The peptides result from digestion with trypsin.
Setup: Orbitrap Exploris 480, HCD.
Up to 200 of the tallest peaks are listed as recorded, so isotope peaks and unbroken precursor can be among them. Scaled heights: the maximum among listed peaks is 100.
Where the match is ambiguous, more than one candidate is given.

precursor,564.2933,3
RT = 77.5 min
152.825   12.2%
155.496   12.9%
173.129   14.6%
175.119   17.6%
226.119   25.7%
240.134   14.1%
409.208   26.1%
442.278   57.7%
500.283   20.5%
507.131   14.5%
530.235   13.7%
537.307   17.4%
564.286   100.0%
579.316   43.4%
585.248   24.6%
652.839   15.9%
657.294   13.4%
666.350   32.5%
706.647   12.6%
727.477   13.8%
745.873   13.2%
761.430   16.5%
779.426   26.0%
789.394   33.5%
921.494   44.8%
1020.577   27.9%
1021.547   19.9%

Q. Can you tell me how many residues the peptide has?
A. Residues: 15.

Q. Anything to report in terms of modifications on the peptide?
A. No.

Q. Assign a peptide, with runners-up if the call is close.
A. ISADFHVDLNHPAVR
Reliability: high

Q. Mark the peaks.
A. a2+ 173.129; y1+ 175.119; y4+ 442.278; y10++ 579.316; y11++ 652.839; y13++ 745.873; y14++ 789.394; y8+ 921.494; y9+ 1020.577

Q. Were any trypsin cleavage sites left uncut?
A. No missed cleavages.

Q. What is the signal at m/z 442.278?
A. The ion observed at m/z 442.278 is y4+. It represents the last 4 residues (PAVR), charge 1+.